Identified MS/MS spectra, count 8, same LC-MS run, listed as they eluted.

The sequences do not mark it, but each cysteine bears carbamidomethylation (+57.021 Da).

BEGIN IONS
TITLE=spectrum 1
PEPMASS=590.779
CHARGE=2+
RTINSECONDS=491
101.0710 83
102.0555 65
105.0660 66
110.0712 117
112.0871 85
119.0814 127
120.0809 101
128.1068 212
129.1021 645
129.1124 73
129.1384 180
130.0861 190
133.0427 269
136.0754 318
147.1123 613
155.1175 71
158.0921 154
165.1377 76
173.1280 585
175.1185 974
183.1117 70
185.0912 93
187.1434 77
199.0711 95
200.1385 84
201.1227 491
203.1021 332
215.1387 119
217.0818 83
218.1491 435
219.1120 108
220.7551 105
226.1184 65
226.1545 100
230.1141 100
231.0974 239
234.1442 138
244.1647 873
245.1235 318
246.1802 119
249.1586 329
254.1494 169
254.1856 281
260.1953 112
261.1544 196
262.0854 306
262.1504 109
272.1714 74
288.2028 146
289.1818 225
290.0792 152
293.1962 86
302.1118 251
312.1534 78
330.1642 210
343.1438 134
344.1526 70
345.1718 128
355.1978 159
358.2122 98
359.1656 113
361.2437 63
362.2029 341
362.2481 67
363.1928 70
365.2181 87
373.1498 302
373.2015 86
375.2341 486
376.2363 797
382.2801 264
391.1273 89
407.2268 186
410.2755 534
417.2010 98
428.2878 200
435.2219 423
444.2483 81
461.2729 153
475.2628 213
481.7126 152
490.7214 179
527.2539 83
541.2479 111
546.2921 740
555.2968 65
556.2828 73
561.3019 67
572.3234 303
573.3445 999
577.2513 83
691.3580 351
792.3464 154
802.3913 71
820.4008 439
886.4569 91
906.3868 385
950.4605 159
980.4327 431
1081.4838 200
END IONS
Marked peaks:
y1 +K 147.1123
y2 +N 261.1544
y3 +T 362.2029
y4 +V 461.2729
y6 +TE 691.3580
y7 +E 820.4008
y8 +C 980.4327
y8^2 490.7214
y9 +T 1081.4838
y9^2 541.2479
b2 +VT 201.1227
y1-H2O 129.1021
y1-NH3 130.0861
y3-NH3 345.1718
y4-NH3 444.2483
y7-H2O 802.3913
y8-H2O^2 481.7126
b2-H2O 183.1117
b3-H2O 343.1438
a2 173.1280
internal-TEV-H2O 312.1534
internal-TEV 330.1642
internal-TCE 391.1273
E immonium 102.0555
C(cam) immonium 133.0427
Candidate: VTCETEVTNK - near certain
Modified residues: only the fixed ones
Chemical formula: C47H81N13O20S
Calculated monoisotopic mass: 1179.5442 Da

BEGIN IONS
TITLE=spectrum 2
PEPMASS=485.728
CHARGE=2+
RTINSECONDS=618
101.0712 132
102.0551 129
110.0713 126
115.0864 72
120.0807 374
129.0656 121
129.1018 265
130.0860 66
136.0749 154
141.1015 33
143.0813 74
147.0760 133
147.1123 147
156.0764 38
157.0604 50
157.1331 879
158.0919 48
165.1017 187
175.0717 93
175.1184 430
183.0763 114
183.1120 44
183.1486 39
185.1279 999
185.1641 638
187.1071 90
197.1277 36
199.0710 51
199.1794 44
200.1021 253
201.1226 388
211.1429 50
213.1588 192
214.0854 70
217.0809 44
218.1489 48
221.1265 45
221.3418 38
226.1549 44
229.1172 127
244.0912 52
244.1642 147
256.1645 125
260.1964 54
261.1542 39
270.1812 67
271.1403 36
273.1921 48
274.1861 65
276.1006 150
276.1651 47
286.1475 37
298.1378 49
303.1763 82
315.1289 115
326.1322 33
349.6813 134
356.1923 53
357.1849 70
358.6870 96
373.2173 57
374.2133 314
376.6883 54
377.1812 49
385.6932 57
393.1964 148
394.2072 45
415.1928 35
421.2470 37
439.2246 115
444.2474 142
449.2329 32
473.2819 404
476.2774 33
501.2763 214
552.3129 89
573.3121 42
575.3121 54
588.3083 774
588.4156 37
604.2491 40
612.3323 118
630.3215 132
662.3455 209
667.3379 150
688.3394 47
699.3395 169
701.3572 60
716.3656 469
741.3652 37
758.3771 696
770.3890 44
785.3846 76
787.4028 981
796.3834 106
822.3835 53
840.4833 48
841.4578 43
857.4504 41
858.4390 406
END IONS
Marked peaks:
y1 +R 175.1184
y2 +T 276.1651
y3 +Y 439.2246
y4 +I 552.3129
y5 +D 667.3379
y6 +E 796.3834
b2 +SS 175.0717
y1-NH3 158.0919
b2-H2O 157.0604
a2 147.0760
E immonium 102.0551
Y immonium 136.0749
Candidate: SSEDIYTR - very likely
Modified residues: none
Chemical formula: C40H63N11O17
Calculated monoisotopic mass: 969.4403 Da

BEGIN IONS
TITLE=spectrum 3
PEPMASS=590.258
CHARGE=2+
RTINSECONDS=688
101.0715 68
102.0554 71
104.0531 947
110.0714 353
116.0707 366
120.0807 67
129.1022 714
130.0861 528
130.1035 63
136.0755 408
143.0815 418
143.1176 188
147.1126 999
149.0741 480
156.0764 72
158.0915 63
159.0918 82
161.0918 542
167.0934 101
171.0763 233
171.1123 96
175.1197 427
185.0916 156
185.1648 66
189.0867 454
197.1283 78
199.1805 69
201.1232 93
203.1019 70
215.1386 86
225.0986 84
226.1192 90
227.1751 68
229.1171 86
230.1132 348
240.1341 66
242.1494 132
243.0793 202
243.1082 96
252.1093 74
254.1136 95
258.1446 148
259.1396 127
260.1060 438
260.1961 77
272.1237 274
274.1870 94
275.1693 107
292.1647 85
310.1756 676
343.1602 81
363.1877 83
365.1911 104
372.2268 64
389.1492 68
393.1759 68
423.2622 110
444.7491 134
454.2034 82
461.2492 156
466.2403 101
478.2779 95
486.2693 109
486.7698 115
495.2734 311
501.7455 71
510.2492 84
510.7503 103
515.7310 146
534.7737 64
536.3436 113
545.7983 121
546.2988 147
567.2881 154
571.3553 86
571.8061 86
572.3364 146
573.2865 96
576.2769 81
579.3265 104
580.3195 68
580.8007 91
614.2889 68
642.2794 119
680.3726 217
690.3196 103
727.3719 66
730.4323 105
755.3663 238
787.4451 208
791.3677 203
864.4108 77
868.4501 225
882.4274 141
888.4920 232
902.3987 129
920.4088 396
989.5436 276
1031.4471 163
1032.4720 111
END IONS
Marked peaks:
y1 +K 147.1126
y2 +Q 275.1693
y3 +W 461.2492
y4 +D 576.2769
y5 +N 690.3196
y6 +T 791.3677
y7 +E 920.4088
b2 +MQ 260.1060
b3 +E 389.1492
y1-H2O 129.1022
y1-NH3 130.0861
y2-NH3 258.1446
y7-H2O 902.3987
y8-NH3 1031.4471
y8-H2O^2 515.7310
b2-NH3 243.0793
Q immonium 101.0715
E immonium 102.0554
M immonium 104.0531
W immonium 159.0918
y1-H2O isotope 130.1035
Candidate: MQETNDWQK - near certain
Modified residues: none
Chemical formula: C49H74N14O18S
Calculated monoisotopic mass: 1178.5026 Da

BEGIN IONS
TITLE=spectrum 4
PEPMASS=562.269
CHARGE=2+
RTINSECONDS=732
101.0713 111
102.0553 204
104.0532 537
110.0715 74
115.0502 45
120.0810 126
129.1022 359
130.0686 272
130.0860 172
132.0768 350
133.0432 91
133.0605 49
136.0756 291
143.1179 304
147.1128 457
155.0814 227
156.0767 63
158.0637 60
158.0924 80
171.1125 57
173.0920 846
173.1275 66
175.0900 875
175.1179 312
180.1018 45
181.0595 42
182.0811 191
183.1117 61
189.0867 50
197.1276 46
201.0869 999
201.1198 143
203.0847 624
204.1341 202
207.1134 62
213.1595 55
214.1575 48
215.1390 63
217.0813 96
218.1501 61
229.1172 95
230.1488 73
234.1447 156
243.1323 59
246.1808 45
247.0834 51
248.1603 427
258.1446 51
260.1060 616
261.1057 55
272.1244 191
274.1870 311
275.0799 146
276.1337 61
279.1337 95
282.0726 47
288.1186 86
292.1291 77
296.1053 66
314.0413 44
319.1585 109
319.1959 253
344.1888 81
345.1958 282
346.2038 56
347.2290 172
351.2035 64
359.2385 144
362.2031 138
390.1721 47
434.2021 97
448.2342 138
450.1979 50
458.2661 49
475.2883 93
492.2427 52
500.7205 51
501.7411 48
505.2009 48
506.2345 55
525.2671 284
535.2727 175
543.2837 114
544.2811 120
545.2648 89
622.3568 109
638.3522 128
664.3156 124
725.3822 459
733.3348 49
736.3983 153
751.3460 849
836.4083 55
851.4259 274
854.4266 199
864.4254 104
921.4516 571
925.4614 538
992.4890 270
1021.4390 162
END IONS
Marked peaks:
y1 +K 147.1128
y2 +T 248.1603
y3 +A 319.1959
y5 +SE 535.2727
y6 +E 664.3156
y7 +S 751.3460
y8 +I 864.4254
y9 +G 921.4516
y10 +A 992.4890
b2 +MA 203.0847
b3 +G 260.1060
y1-H2O 129.1022
y1-NH3 130.0860
y2-H2O 230.1488
y7-H2O 733.3348
a2 175.0900
internal-GIS 258.1446
internal-SEA 288.1186
E immonium 102.0553
M immonium 104.0532
Candidate: MAGISESEATK - near certain
Modified residues: none
Chemical formula: C45H78N12O19S
Calculated monoisotopic mass: 1122.5227 Da

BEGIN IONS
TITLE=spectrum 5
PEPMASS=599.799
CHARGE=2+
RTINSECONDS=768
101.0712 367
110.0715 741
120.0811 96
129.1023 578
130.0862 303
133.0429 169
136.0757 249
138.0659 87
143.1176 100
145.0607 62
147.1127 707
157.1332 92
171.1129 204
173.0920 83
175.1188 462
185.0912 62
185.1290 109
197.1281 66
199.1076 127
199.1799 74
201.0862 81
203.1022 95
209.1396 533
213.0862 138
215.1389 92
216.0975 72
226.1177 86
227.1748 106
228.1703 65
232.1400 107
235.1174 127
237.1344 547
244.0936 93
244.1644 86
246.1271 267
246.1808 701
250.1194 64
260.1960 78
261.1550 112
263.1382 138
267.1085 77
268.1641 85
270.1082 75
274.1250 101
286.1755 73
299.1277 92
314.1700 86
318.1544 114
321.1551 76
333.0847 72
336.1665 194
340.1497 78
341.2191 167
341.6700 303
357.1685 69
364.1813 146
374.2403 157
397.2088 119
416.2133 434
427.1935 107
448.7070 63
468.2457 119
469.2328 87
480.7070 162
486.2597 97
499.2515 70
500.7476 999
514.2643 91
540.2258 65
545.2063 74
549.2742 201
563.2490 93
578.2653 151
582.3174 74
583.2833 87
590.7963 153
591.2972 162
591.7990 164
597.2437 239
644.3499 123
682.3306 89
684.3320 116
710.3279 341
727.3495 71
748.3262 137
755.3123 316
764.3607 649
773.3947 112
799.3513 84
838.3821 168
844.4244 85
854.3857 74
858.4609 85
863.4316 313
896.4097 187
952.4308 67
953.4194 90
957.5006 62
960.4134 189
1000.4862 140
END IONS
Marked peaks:
y1 +K 147.1127
y2 +V 246.1808
y5 +CGD 578.2653
y7 +SV 764.3607
y8 +V 863.4316
y9 +H 1000.4862
y9^2 500.7476
y10^2 +P 549.2742
b2 +TP 199.1076
b3 +H 336.1665
b8 838.3821
b9 +D 953.4194
y1-H2O 129.1023
y1-NH3 130.0862
y2-H2O 228.1703
b3-H2O 318.1544
a2 171.1129
precursor-H2O^2 590.7963
internal-VSV-H2O 268.1641
internal-VSV 286.1755
internal-CGD 333.0847
H immonium 110.0715
C(cam) immonium 133.0429
precursor-H2O^2 isotope 591.2972
precursor-H2O^2 2nd isotope 591.7990
Candidate: TPHVSVCGDVK - near certain
Modified residues: only the fixed ones
Chemical formula: C50H83N15O17S
Calculated monoisotopic mass: 1197.5812 Da

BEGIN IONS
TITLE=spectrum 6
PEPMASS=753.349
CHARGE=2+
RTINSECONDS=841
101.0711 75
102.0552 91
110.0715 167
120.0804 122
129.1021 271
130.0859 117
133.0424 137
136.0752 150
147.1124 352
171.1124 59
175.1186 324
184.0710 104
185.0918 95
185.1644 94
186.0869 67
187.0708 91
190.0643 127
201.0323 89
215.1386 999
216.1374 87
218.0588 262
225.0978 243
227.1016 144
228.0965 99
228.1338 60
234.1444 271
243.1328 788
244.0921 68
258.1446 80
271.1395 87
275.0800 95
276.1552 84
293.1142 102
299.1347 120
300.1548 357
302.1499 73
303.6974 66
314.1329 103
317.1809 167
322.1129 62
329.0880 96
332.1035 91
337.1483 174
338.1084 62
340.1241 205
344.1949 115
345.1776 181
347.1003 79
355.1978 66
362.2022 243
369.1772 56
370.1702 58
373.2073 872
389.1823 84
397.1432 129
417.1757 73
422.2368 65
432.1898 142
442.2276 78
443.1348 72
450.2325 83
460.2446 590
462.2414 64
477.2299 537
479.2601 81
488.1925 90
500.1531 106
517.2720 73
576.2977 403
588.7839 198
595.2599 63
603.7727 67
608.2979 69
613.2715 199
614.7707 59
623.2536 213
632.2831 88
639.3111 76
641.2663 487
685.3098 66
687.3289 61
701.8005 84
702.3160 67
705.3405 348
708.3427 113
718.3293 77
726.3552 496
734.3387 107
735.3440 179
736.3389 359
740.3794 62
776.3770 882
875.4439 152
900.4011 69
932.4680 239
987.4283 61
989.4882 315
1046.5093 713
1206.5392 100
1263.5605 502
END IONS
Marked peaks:
y1 +K 147.1124
y2 +S 234.1444
y3 +Q 362.2022
y4 +D 477.2299
y5 +V 576.2977
y6 +E 705.3405
y7 +A 776.3770
y8 +V 875.4439
y9 +G 932.4680
y10 +G 989.4882
y11 +G 1046.5093
y12 +C 1206.5392
y12^2 603.7727
y13 +G 1263.5605
y13^2 632.2831
b2 +LE 243.1328
b3 +G 300.1548
y1-H2O 129.1021
y1-NH3 130.0859
y3-H2O 344.1949
y3-NH3 345.1776
y6-H2O 687.3289
y12-NH3^2 595.2599
a2 215.1386
internal-VA 171.1124
internal-EG 187.0708
internal-GC-CO 190.0643
internal-GC 218.0588
internal-GVA 228.1338
internal-DQ 244.0921
internal-GGGV 271.1395
internal-GCG 275.0800
internal-EGC-H2O 329.0880
internal-GCGG 332.1035
internal-EGC 347.1003
Q immonium 101.0711
E immonium 102.0552
C(cam) immonium 133.0424
Candidate: LEGCGGGVAEVDQSK - near certain
Modified residues: only the fixed ones
Chemical formula: C60H100N18O25S
Calculated monoisotopic mass: 1504.6828 Da

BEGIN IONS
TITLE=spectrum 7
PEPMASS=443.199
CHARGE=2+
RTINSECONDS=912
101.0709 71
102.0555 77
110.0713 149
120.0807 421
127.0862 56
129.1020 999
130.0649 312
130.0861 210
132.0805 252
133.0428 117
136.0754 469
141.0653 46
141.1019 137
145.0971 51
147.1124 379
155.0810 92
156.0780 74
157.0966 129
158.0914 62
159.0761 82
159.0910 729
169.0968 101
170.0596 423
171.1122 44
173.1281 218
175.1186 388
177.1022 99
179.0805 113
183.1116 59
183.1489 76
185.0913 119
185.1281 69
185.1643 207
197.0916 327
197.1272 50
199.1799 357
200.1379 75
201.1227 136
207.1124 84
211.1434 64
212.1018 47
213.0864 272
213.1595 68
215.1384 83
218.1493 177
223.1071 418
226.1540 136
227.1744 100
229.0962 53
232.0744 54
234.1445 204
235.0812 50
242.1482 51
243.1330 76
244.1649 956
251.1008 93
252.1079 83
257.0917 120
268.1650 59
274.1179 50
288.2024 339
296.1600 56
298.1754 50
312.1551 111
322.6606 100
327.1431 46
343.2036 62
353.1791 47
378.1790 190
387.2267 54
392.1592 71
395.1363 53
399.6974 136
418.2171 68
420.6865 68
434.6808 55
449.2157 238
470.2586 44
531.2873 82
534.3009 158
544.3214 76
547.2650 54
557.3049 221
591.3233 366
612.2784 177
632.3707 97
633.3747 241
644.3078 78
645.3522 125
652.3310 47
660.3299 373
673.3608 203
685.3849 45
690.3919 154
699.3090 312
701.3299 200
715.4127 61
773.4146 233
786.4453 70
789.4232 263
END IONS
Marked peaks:
y1 +K 147.1124
y2 +A 218.1493
y3 +C 378.1790
y4 +A 449.2157
y5 +Y 612.2784
y6 +S 699.3090
b2 +WS 274.1179
y1-H2O 129.1020
y1-NH3 130.0861
y2-H2O 200.1379
y2-NH3 201.1227
precursor-NH3^2 434.6808
C(cam) immonium 133.0428
Y immonium 136.0754
W immonium 159.0910
Candidate: WSYACAK - near certain
Modified residues: only the fixed ones
Chemical formula: C40H56N10O11S
Calculated monoisotopic mass: 884.3851 Da

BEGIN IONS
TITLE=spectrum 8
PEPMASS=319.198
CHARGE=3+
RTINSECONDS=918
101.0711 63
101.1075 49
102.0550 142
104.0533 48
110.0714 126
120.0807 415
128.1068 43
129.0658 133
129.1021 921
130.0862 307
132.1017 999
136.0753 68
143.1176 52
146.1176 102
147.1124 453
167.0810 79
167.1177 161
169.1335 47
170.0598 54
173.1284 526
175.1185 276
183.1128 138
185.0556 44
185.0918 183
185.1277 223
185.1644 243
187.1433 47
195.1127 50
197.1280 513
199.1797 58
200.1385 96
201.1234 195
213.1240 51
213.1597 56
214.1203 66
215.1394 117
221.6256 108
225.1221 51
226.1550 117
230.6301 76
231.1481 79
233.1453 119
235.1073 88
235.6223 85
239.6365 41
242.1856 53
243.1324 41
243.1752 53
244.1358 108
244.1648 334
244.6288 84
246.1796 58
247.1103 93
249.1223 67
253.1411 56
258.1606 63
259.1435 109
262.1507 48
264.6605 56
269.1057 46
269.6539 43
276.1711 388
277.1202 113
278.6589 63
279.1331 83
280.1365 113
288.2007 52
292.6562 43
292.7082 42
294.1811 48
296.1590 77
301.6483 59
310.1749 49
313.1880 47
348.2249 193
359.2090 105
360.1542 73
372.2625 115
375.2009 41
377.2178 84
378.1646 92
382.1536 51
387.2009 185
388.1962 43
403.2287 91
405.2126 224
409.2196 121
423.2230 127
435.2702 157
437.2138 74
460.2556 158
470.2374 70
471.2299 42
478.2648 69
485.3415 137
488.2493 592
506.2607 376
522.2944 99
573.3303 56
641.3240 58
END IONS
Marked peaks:
y1 +K 147.1124
y2 +P 244.1648
y3 +K 372.2625
y4 +L 485.3415
y4^2 243.1752
y5^2 +V 292.7082
b2 +EI 243.1324
y1-H2O 129.1021
y1-NH3 130.0862
y2-H2O 226.1550
y6-H2O^2 348.2249
b2-H2O 225.1221
a1 102.0550
a2 215.1394
K immonium 101.1075
Candidate: EIEVLKPK - very likely
Modified residues: none
Chemical formula: C44H78N10O13
Calculated monoisotopic mass: 954.5750 Da

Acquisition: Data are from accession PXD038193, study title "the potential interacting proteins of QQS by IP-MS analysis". Taxon: Arabidopsis thaliana. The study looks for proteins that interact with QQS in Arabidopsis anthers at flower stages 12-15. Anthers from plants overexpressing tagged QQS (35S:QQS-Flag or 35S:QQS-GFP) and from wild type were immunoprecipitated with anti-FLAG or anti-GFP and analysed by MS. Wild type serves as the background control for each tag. Conditions of this sample: material: anthers; time: flower stage 12-15; genotype: wild type; extract: anti-FLAG immunoprecipitation. Proteins were subjected to digestion with trypsin. Spectra were recorded on LTQ using HCD fragmentation.